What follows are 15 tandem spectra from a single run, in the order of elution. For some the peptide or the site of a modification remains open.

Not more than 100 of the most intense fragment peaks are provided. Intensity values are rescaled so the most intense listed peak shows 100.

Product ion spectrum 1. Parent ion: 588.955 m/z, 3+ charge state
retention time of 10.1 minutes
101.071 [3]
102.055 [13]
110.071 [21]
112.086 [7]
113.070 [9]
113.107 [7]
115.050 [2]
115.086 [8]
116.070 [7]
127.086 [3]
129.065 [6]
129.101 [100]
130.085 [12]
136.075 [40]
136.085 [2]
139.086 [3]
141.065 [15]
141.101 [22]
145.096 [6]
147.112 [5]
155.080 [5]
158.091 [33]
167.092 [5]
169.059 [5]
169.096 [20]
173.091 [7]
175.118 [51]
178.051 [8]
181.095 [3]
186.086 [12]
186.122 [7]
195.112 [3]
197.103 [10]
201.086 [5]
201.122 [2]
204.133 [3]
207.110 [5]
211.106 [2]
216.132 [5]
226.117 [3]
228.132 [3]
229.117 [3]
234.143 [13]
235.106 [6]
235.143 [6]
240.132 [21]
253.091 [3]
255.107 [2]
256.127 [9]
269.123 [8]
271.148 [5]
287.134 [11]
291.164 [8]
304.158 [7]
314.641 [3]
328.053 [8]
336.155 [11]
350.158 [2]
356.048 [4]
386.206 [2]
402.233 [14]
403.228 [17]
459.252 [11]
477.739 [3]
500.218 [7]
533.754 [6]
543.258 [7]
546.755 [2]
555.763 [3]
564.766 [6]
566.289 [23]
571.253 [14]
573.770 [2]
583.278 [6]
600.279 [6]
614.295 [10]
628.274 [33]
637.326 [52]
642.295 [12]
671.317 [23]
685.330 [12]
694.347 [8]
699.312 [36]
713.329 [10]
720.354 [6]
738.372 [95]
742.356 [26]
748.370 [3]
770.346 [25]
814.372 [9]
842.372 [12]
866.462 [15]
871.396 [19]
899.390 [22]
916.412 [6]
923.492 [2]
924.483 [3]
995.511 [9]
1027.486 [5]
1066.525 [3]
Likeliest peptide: [+57.0215]-GRDGGAGAAEKTAYVER [fair, 80%]
Neutral mass: 1763.843 Da
Fragment matches: GA-CO internal 101.071 | imm E 102.055 | imm R-NH3 112.086 | b1 115.050 | GA internal 129.065 | imm Y 136.075 | TA-CO internal 145.096 | TA-H2O internal 155.080 | y1-NH3 158.091 | TA internal 173.091 | y1 175.118 | GGA internal 186.086 | AE internal 201.086 | VE-CO internal 201.122 | AY-CO internal 207.110 | VE-H2O internal 211.106 | VE internal 229.117 | AY internal 235.106 | b2 271.148 | y2-NH3 287.134 | y2 304.158 | b7 2+ 314.641 | TAY internal 336.155 | b8 2+ 350.158 | y3-NH3 386.206 | y3 403.228 | b5 500.218 | a6 543.258 | b12-H2O 2+ 555.763 | b12 2+ 564.766 | y4 566.289 | b6 571.253 | parent-NH3 3+ 583.278 | a7 600.279 | b7 628.274 | y5 637.326 | a8 671.317 | b8 699.312 | y6-H2O 720.354 | y6 738.372 | a9 742.356 | b9 770.346 | y7 866.462 | a10 871.396 | b10 899.390 | y8 995.511 | b11 1027.486

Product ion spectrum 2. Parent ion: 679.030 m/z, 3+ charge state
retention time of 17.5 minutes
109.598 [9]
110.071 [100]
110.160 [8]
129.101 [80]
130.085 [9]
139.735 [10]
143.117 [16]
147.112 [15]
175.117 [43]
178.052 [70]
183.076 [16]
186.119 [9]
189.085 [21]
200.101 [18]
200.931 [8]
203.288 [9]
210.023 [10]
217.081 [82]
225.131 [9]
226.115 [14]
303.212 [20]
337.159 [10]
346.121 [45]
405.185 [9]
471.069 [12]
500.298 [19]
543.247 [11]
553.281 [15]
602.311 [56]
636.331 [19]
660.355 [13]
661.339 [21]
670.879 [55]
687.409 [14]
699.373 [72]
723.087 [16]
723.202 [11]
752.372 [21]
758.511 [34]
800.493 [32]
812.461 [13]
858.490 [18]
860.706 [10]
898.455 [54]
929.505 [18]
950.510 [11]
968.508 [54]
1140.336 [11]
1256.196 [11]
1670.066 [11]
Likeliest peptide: QREEIIAAGHAQIQADRK picked at isotope +1 [good, 90%]
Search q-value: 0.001 | Protein: ATP synthase subunit b (atpF, Q9K4D7) | Neutral mass: 2034.068 Da (M+1 peak) | Residues whose order the peaks leave open: Q1-E4, I5-G9, A11-D16
Fragment matches: imm H 110.071 | y1-H2O 129.101 | y1-NH3 130.085 | y1 147.112 | AAG internal 200.101 | y2 303.212 | HAQ internal 337.159 | b4 543.247 | b10 2+ 553.281 | y8 929.505 | b9 968.508

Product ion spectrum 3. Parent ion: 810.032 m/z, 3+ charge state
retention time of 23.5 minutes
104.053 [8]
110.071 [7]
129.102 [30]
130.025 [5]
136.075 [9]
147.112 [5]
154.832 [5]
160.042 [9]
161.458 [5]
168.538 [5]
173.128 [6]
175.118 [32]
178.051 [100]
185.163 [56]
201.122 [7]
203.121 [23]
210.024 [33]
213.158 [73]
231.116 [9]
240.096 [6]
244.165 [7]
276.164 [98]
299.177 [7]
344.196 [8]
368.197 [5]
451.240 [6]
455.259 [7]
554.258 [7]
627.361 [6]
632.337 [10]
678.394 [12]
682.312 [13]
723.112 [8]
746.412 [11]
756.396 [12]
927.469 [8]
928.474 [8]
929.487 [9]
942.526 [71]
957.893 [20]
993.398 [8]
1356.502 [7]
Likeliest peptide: VLMVAGSGNN[+0.9840]QDNSDDKQYDTR [speculative, 30%]; VLMVAGSGN[+0.9840]NQDNSDDKQYDTR [speculative, 25%]; VLMVAGSGNNQDN[+0.9840]SDDKQYDTR [speculative, 15%]; VLMVAGSGNNQDNSDDKQYDTR picked at isotope +1 [speculative, 10%]
The 1 Da shift has two readings: isotope or deamidation.
Neutral mass: 2427.074 Da
Fragment matches (top candidate): imm M 104.053 | imm Y 136.075 | y1 175.118 | a2 185.163 | MV-CO internal 203.121 | b2 213.158 | MV internal 231.116 | y2 276.164 | b3 344.196 | y4 554.258 | y5 682.312 | y17 2+ 957.893 | y18 2+ 993.398

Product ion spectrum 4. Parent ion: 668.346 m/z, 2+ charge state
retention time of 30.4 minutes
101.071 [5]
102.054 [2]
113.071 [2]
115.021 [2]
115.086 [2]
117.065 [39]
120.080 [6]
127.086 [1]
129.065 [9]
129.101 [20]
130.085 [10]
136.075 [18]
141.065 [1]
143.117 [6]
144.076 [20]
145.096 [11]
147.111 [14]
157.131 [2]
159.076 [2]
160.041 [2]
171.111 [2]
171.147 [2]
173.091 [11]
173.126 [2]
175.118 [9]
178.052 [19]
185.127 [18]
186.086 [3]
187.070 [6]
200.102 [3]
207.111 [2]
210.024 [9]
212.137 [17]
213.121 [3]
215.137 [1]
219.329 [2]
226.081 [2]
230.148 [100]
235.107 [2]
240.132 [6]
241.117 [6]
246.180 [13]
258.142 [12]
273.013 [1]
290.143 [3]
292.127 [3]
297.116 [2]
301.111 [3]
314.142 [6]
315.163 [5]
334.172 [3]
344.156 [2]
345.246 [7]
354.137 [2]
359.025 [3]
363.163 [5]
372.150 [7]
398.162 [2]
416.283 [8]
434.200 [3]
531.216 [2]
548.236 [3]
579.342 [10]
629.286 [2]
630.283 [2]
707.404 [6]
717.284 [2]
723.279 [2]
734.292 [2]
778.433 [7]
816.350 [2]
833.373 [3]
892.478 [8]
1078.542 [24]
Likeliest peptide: [+57.0215]-SLGENAQYAVVK [fair, 70%]
Neutral mass: 1334.677 Da
Fragment matches: imm Q 101.071 | imm E 102.054 | a1 117.065 | y1-H2O 129.101 | y1-NH3 130.085 | imm Y 136.075 | LG-CO internal 143.117 | y1 147.111 | GE-CO internal 159.076 | LG internal 171.111 | NA internal 186.086 | GE internal 187.070 | AQ internal 200.102 | YA-CO internal 207.111 | a2 230.148 | YA internal 235.107 | b2-H2O 240.132 | y2 246.180 | b2 258.142 | QY internal 292.127 | GEN internal 301.111 | NAQ internal 314.142 | b3 315.163 | YAV internal 334.172 | y3 345.246 | AQY internal 363.163 | GENA internal 372.150 | y4 416.283 | AQYA internal 434.200 | y5 579.342 | b6 629.286 | y6 707.404 | y7 778.433 | y8 892.478 | y10 1078.542

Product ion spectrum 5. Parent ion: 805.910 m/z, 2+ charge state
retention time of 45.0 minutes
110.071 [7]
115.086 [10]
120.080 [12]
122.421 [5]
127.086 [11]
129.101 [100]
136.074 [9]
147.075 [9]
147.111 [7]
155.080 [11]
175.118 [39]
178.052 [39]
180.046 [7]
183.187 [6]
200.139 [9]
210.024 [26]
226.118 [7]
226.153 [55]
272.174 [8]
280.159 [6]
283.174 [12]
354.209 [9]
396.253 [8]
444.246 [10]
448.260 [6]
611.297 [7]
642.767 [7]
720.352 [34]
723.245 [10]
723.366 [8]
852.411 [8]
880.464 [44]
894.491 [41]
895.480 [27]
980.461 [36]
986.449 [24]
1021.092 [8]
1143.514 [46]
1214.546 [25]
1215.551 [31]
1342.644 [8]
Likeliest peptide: LGPKAYEQC[+57.0215]AGFLR picked at isotope +1 [firm, 99%]
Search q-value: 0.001 | Protein: Transcriptional accessory protein (SCO6743, Q9X7P9) | Neutral mass: 1609.805 Da (M+1 peak) | Residues whose order the peaks leave open: L1-G2, E7-Q8, C9-L13
Fragment matches: imm F 120.080 | imm Y 136.074 | y1 175.118 | GPK internal 283.174 | GPKA internal 354.209 | b4 396.253 | y12 2+ 720.352 | y6 723.366 | y8 980.461 | y9 1143.514 | y10 1214.546 | y10 isotope 1215.551 | y11 1342.644

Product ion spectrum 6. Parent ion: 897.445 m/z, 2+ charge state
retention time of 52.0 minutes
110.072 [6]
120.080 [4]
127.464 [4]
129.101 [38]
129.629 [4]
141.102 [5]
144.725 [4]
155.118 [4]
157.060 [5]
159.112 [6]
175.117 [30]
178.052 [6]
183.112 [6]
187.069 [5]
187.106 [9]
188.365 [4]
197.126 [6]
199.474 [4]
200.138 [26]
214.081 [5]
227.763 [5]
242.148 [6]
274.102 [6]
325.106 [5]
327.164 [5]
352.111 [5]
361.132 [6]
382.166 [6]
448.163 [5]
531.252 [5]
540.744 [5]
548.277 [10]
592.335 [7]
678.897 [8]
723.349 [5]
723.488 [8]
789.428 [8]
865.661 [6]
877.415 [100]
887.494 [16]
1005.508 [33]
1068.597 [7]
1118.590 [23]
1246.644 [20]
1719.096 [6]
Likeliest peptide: SSGESVQLKPMTPFER picked at isotope +1 [firm, 99%]
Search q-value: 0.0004 | Protein: Jag (jag, Q7BUY9) | Neutral mass: 1792.875 Da (M+1 peak) | Residues whose order the peaks leave open: S1-E4, P10-T12, P13-E15
Fragment matches: imm F 120.080 | b2-H2O 157.060 | SV-CO internal 159.112 | y1 175.117 | GE internal 187.069 | SV internal 187.106 | b3-H2O 214.081 | QL internal 242.148 | SGE internal 274.102 | b4 361.132 | b5 448.163 | y4-NH3 531.252 | y4 548.277 | y7 877.415 | y8 1005.508 | y9 1118.590 | y10 1246.644

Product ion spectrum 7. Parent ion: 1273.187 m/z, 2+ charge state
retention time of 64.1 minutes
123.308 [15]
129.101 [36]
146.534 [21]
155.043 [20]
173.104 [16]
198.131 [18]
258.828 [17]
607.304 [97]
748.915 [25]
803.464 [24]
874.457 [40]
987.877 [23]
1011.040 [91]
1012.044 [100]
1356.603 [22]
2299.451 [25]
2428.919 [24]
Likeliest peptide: VKVYEAIVKGENIPEPGIPESFK picked at isotope +2 [tentative, 60%]
Neutral mass: 2544.359 Da (M+2 peak)
Fragment matches: y1-H2O 129.101 | y5 607.304 | b7 803.464 | y8 874.457

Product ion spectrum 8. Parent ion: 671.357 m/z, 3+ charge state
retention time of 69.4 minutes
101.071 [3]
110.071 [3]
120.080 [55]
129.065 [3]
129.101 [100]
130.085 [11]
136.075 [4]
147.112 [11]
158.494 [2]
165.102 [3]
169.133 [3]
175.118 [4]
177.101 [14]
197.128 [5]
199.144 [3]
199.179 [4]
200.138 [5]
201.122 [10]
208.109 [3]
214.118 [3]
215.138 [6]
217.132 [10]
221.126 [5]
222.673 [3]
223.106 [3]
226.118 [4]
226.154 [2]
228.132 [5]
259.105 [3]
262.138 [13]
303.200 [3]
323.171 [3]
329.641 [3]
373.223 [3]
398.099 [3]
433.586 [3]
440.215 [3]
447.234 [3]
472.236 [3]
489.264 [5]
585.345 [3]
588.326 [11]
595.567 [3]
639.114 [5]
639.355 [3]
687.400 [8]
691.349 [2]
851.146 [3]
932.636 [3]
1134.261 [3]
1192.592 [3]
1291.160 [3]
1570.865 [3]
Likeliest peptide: GFKNPFKTEFQVVNLDK picked at isotope +1 [good, 90%]
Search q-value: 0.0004 | Protein: Large ribosomal subunit protein uL15 (rplO, P46787) | Neutral mass: 2011.049 Da (M+1 peak) | Residues whose order the peaks leave open: G1-N4, P5-F6, K7-Q11, N14-L15
Fragment matches: imm Q 101.071 | imm F 120.080 | y1-H2O 129.101 | y1-NH3 130.085 | y1 147.112 | a2 177.101 | y2 262.138 | PFK internal 373.223 | b4 447.234 | y4-NH3 472.236 | y4 489.264 | y5 588.326 | y6 687.400 | b6 691.349

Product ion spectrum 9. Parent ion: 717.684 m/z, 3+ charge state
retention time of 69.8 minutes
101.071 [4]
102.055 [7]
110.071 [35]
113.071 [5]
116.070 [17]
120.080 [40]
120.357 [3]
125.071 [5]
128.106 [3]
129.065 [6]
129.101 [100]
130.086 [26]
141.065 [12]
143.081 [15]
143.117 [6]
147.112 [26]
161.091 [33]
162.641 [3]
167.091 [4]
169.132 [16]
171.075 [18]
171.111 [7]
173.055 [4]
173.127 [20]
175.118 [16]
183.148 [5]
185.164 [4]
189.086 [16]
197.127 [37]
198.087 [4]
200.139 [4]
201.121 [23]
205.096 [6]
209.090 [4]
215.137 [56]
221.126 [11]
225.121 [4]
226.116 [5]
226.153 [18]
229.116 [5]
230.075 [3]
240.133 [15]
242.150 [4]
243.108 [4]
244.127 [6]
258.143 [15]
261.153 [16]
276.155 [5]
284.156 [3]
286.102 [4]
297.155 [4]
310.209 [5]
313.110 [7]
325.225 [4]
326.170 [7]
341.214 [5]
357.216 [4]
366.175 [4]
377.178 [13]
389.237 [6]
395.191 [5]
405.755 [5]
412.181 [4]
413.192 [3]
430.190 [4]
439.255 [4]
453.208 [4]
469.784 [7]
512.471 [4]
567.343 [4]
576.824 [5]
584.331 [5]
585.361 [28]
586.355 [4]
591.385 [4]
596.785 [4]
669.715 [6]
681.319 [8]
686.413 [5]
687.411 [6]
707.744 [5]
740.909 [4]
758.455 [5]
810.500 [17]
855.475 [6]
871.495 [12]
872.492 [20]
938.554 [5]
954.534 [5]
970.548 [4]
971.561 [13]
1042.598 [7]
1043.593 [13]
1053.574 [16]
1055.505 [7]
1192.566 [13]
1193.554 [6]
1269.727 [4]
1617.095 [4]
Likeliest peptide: TSDGGTVVAAVHGGFISFADNK picked at isotope +1 [good, 90%]
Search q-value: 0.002 | Protein: ATP synthase epsilon chain (atpC, P0A2Z6) | Neutral mass: 2150.030 Da (M+1 peak) | Residues whose order the peaks leave open: T1-S2, D3-V11, G13-I16, S17-D20
Fragment matches: imm H 110.071 | imm F 120.080 | y1-H2O 129.101 | y1-NH3 130.086 | y1 147.112 | a2 161.091 | b2-H2O 171.075 | b2 189.086 | DGG internal 230.075 | GTV-H2O internal 240.133 | VAA internal 242.150 | y2-NH3 244.127 | GTV internal 258.143 | y2 261.153 | b3-H2O 286.102 | VVAA internal 341.214 | y4-NH3 430.190 | y11 2+ 596.785 | y6 681.319 | y10 1055.505 | y11 1192.566

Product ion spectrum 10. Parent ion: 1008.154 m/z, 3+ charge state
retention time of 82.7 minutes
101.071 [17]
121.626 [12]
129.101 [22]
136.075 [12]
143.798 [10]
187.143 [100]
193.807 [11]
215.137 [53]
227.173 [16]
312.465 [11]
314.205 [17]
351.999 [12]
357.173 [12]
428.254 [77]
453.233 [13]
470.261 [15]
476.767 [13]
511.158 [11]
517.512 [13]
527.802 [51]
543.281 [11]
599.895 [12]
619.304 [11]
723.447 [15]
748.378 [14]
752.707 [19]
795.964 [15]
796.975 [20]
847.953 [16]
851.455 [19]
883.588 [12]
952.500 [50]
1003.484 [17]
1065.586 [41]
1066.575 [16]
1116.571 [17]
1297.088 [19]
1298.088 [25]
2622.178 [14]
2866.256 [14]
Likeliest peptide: TAAELGFDDSRYAEIPDDIRELDPVGR picked at isotope +2 [tentative, 60%]
Neutral mass: 3021.440 Da (M+2 peak)
Fragment matches: imm Y 136.075 | y4 428.254 | y9 2+ 527.802 | b6 543.281 | y15 2+ 847.953 | b23 2+ 1297.088

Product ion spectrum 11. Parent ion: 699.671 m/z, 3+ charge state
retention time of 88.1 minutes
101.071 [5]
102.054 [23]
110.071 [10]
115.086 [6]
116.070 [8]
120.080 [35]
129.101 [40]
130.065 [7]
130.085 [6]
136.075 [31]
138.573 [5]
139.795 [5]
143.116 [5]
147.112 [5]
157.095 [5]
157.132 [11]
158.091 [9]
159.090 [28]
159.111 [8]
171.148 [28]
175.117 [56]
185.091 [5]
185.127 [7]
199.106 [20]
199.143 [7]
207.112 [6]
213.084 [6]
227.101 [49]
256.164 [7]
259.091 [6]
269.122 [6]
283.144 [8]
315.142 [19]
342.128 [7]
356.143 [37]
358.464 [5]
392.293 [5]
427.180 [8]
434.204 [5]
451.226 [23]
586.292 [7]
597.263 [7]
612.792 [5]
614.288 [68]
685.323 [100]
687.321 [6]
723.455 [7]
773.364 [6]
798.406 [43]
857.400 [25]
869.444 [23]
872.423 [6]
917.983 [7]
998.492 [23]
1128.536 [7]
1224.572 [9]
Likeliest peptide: VVGSWQAGSPEEALAYFER picked at isotope +1 [firm, 99%]
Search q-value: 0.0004 | Protein: DUF349 domain-containing protein (SCO1511, Q8CK26) | Neutral mass: 2095.991 Da (M+1 peak) | Residues whose order the peaks leave open: S4-S9, P10-E11, F17-E18
Fragment matches: imm Q 101.071 | imm E 102.054 | imm F 120.080 | VG-CO internal 129.101 | imm Y 136.075 | VG internal 157.095 | AL-CO internal 157.132 | y1-NH3 158.091 | imm W 159.090 | a2 171.148 | y1 175.117 | SP internal 185.091 | AL internal 185.127 | PE-CO internal 199.106 | b2 199.143 | PE internal 227.101 | b3 256.164 | EE internal 259.091 | WQ internal 315.142 | PEE internal 356.143 | PEEA internal 427.180 | y3-NH3 434.204 | y3 451.226 | y4-NH3 597.263 | y10 2+ 612.792 | y4 614.288 | y5 685.323 | y6 798.406 | y7 869.444 | b9 872.423 | y8 998.492 | y10 1224.572

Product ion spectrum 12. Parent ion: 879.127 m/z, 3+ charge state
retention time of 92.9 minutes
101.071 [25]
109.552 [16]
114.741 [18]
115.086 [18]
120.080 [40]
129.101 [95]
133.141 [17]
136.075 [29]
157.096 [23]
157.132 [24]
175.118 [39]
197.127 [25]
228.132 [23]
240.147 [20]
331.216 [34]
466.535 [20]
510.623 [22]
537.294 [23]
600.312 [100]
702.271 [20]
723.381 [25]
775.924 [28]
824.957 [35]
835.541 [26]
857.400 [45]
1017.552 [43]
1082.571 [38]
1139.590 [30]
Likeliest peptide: AGVQDEGSQLVALALANAPLDGPDRR picked at isotope +2 [good, 90%]
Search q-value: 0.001 | Protein: Conserved hypothetical Sun-family protein SCL6.29c (SCO1472, Q9L0Y7) | Neutral mass: 2634.359 Da (M+2 peak) | Residues whose order the peaks leave open: A1-V3, D5-E6, G7-L10, V11-D21, G22-D24
Fragment matches: a2 101.071 | y1 175.118 | b3 228.132 | y2 331.216 | y5 600.312 | y16 2+ 824.957 | y20 2+ 1017.552 | y22 2+ 1139.590

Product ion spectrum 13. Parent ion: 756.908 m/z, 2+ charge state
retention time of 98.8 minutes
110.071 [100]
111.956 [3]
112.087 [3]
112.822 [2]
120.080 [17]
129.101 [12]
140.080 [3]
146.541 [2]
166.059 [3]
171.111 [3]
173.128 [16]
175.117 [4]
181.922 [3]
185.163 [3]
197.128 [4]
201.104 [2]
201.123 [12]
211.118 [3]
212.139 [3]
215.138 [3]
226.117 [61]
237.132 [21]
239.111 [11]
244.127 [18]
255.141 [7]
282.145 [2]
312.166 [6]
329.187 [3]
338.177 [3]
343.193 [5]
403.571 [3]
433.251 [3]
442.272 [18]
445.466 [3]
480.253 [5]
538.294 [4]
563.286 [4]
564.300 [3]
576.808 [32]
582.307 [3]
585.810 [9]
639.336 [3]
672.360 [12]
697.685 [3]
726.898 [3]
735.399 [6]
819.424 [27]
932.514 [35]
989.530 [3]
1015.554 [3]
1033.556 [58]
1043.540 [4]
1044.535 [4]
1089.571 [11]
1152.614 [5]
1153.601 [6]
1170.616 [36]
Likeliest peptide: [+43.0058]-SIVHTLFTEIGPR [good, 85%]
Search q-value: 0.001 | Protein: Large ribosomal subunit protein bL17 (rplQ, O86775) | Neutral mass: 1511.801 Da | Residues whose order the peaks leave open: S1-I2, T8-E9, G11-P12
Fragment matches: imm H 110.071 | imm R-NH3 112.087 | imm F 120.080 | IG internal 171.111 | y1 175.117 | TL-H2O internal 197.128 | HT-CO internal 211.118 | TL internal 215.138 | b2-H2O 226.117 | VH internal 237.132 | HT internal 239.111 | b2 244.127 | y2-NH3 255.141 | y3-NH3 312.166 | y3 329.187 | VHT internal 338.177 | b3 343.193 | y4 442.272 | b4 480.253 | b5-H2O 563.286 | y10-H2O 2+ 576.808 | y10 2+ 585.810 | y6 672.360 | y7 819.424 | y8 932.514 | y9-H2O 1015.554 | y9 1033.556 | y10-H2O 1152.614 | y10 1170.616

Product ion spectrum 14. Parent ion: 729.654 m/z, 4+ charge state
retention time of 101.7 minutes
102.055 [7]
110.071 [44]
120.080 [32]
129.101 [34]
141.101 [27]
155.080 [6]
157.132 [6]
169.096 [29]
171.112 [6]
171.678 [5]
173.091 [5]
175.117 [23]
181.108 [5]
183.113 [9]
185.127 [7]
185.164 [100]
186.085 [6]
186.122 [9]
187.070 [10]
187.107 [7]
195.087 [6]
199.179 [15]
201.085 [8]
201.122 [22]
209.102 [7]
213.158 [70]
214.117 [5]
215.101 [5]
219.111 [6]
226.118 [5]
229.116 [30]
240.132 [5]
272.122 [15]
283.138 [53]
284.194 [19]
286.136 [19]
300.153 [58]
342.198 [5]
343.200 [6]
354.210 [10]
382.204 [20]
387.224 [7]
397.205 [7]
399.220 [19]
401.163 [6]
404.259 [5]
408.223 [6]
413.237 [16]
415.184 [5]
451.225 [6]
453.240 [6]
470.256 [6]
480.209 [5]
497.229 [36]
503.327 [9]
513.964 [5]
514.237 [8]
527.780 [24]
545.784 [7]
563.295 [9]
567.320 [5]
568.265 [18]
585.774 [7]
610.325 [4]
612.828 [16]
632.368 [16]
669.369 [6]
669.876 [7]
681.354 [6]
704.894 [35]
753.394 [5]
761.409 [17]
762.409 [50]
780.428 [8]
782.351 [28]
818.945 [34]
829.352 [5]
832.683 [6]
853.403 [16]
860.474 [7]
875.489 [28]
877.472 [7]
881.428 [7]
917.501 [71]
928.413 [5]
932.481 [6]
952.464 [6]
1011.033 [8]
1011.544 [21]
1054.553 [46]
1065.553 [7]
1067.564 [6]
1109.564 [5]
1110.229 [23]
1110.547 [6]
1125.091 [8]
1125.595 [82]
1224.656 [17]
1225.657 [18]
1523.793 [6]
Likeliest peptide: VIAPANVDLGDVLIDALVAHGVEEVKTR picked at isotope +2 [firm, 99%]
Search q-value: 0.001 | Protein: DNA-directed RNA polymerase subunit beta' (rpoC, Q8CJT1) | Neutral mass: 2914.587 Da (M+2 peak) | Residues whose order the peaks leave open: V1-I2, P4-V7, G10-D11, K26-T27
Fragment matches: imm E 102.055 | imm H 110.071 | AP-CO internal 141.101 | IA-CO internal 157.132 | AP internal 169.096 | LG internal 171.112 | y1 175.117 | AH-CO internal 181.108 | IA internal 185.127 | a2 185.164 | AN internal 186.085 | NV-CO internal 186.122 | DA internal 187.070 | VD-CO internal 187.107 | HG internal 195.087 | DL-CO internal 201.122 | AH internal 209.102 | b2 213.158 | NV internal 214.117 | VD internal 215.101 | DL internal 229.116 | APA internal 240.132 | GDV internal 272.122 | PAN internal 283.138 | b3 284.194 | DLG internal 286.136 | IDA internal 300.153 | LID internal 342.198 | PANV internal 382.204 | y3-NH3 387.224 | DALV internal 399.220 | DLGD internal 401.163 | y3 404.259 | LIDA internal 413.237 | y13 3+ 470.256 | PANVD internal 497.229 | y4 503.327 | y9 2+ 527.780 | y10 2+ 563.295 | y11 2+ 612.828 | y5 632.368 | y12 2+ 669.369 | y12 2+ isotope 669.876 | y13 2+ 704.894 | y14-H2O 2+ 753.394 | y6 761.409 | y14 2+ 762.409 | b8 780.428 | y15 2+ 818.945 | y7 860.474 | y16 2+ 875.489 | y25 3+ 877.472 | y8 917.501 | y19 2+ 1011.033 | y9 1054.553 | b11 1065.553 | y21 2+ 1125.091 | y10 1125.595 | y11 1224.656 | y11 isotope 1225.657 | y14 1523.793

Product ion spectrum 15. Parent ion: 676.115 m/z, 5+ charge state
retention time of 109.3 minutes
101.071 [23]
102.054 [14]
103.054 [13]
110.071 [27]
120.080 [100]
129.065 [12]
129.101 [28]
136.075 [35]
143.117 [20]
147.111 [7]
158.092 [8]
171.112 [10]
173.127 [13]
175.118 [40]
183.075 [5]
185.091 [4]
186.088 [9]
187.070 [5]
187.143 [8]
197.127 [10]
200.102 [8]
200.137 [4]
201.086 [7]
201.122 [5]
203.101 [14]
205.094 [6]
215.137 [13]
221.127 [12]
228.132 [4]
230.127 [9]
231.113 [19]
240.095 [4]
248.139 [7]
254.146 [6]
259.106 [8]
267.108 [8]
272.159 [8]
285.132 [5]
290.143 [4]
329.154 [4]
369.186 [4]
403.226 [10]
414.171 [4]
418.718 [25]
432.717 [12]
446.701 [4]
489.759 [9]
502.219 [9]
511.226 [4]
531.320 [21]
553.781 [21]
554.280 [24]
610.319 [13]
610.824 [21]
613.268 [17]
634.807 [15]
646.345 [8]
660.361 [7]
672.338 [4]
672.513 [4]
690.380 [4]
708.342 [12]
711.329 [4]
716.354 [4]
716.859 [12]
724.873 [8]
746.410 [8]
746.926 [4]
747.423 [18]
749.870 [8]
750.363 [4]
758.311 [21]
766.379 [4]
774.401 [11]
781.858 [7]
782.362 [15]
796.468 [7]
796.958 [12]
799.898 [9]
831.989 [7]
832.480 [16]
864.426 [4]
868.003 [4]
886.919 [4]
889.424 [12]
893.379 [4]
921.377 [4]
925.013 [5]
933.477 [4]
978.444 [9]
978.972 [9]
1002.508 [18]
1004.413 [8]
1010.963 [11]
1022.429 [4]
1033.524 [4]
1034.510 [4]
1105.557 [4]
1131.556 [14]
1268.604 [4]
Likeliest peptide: QFDGRGNYTFGLTEQVM[+15.9949]FHEIDQDKIDR picked at isotope +1 [fair, 70%]; QFDGRGNYTFGLTEQ[+0.9840]VM[+15.9949]FHEIDQDKIDR [speculative, 15%]
The 1 Da shift has two readings: isotope or deamidation.
Neutral mass: 3375.539 Da (M+1 peak)
Fragment matches (top candidate): a1 101.071 | imm E 102.054 | imm H 110.071 | imm F 120.080 | imm Y 136.075 | y1-NH3 158.092 | y1 175.118 | a2 248.139 | GLT-H2O internal 254.146 | b2-NH3 259.106 | GLT internal 272.159 | y2 290.143 | DGR internal 329.154 | y3 403.226 | FHE internal 414.171 | b9-H2O 2+ 511.226 | y4 531.320 | b11-H2O 2+ 613.268 | y10 2+ 634.807 | y5 646.345 | parent-NH3 5+ 672.513 | y11 2+ 708.342 | b7-NH3 758.311 | y6 774.401 | y12 2+ 781.858 | y12 2+ isotope 782.362 | y7 889.424 | b8-NH3 921.377 | y8 1002.508 | b9-NH3 1022.429 | y9 1131.556 | y10 1268.604

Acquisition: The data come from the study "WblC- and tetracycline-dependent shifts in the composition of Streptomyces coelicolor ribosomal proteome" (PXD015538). Source organism: Streptomyces coelicolor A3(2). YEME cultures treated with 0.25 µg/ml tetracycline for 2 h; 70S ribosomes purified by sucrose gradient, urea denatured, reduced, alkylated, trypsin digested, C18 cleaned; nanoLC C18 100 min gradient, Q Exactive HCD, label-free quantification in MaxQuant. Experimental condition: strain: A3(2); material: 70S ribosome fraction; genotype: wblC deletion mutant; treatment: tetracycline; dose: 0.25 µg/ml; time: 2 h. The protease used was trypsin. Measured on Q Exactive (HCD).